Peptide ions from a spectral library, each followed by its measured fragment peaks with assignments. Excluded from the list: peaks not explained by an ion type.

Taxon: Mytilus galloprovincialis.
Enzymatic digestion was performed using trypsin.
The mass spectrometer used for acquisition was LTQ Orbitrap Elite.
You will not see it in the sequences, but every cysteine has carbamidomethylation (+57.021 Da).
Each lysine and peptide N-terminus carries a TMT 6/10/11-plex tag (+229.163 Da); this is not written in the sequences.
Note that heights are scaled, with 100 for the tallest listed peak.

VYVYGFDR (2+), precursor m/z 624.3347
112.087|10 imm(R-NH3)
120.080|52 imm(F)
136.075|60 imm(Y)
175.119|100 y1
230.170|92 whole tag
273.119|30 y2-NH3
301.243|38 a1
329.238|32 b1
420.185|15 y3-NH3
477.206|11 y4-NH3
492.301|52 b2
563.375|16 a3
591.369|54 b3
640.271|22 y5-NH3
657.299|20 y5
726.437|19 a4
754.432|26 b4
756.364|17 y6
811.456|29 b5
919.426|57 y7
958.524|10 b6
Match confidence: 0.99